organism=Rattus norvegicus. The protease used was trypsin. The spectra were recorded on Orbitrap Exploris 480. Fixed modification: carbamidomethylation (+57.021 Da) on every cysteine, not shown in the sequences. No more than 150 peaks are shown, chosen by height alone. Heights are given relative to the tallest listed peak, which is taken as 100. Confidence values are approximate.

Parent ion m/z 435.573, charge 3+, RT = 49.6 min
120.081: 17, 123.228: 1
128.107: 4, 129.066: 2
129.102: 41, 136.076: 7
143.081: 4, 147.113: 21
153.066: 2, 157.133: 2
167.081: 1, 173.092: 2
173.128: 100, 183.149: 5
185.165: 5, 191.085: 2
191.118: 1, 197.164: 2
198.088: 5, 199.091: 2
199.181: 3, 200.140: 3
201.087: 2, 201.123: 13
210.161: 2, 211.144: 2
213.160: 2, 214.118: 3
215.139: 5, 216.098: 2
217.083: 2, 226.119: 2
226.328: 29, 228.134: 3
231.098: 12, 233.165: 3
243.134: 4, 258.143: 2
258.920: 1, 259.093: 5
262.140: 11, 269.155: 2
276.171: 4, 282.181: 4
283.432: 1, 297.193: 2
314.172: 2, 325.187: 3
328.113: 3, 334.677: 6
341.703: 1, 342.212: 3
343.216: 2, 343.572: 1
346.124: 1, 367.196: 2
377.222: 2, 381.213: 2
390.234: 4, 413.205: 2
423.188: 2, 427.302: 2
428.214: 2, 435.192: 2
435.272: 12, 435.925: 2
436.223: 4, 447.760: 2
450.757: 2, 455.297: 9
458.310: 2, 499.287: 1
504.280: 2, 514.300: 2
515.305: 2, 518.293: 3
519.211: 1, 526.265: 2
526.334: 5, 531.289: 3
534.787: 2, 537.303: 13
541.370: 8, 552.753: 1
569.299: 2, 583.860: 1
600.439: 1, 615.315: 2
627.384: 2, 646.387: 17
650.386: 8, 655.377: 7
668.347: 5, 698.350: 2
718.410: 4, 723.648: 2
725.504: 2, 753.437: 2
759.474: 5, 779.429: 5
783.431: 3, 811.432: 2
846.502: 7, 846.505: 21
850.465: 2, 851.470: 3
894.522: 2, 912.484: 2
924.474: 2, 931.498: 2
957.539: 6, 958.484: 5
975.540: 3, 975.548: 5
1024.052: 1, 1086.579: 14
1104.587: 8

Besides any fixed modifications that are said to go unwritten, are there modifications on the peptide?
Negative.

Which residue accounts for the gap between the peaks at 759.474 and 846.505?
The gap amounts to 87.031; the matching residue is serine (S) at residue mass 87.032.

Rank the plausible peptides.
SLEESITRLEK
Estimated confidence: 0.99

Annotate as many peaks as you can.
129.10 y1-H2O, 147.11 y1, 173.13 a2, 201.12 b2, 258.14 y2-H2O, 328.11 int. EES-H2O, 346.12 int. EES, 646.39 y5, 759.47 y6, 846.51 y7, 957.54 y8-H2O, 975.55 y8, 1086.58 y9-H2O, 1104.59 y9
Probable second peptide in the scan: KVNLAELFKDK, 3+, precursor 435.59. Ions: 262.14 y2, 342.21 b3, 390.23 y3, 455.30 b4, 526.33 b5, 537.30 y4, 650.39 y5, 655.38 b6, 779.43 y6, 850.47 y7